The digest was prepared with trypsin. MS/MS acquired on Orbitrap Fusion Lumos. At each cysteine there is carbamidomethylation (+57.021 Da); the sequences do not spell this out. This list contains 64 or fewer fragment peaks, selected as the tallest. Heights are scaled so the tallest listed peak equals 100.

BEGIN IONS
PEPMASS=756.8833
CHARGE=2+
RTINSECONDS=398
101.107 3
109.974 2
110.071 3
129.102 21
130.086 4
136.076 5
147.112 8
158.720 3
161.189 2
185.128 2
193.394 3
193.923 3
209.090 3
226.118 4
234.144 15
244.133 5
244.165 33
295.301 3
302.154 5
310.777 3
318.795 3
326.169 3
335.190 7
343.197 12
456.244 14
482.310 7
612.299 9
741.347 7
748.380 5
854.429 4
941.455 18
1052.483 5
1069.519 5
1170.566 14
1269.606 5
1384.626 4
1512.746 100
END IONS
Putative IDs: {"KDVTQSLENYTSK": 0.99}
Mods: none
Calculated mass: 1511.7468 Da
Precursor mass error: +3.5 ppm
Explained intensity: 72%
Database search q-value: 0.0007
Observed mass: 1511.752 Da
Stretches of unproven order: K1-D2, N9-Y10
Marked peaks: 101.107 = a1, 129.102 = y1-H2O, 130.086 = y1-NH3, 136.076 = immonium Y, 147.112 = y1, 226.118 = b2-H2O, 234.144 = y2, 244.133 = b2, 326.169 = b3-NH3, 335.190 = y3, 343.197 = b3, 612.299 = y5, 741.347 = y6, 748.380 = precursor-NH3 2+, 854.429 = y7, 941.455 = y8, 1052.483 = y9-NH3, 1069.519 = y9, 1170.566 = y10, 1512.746 = precursor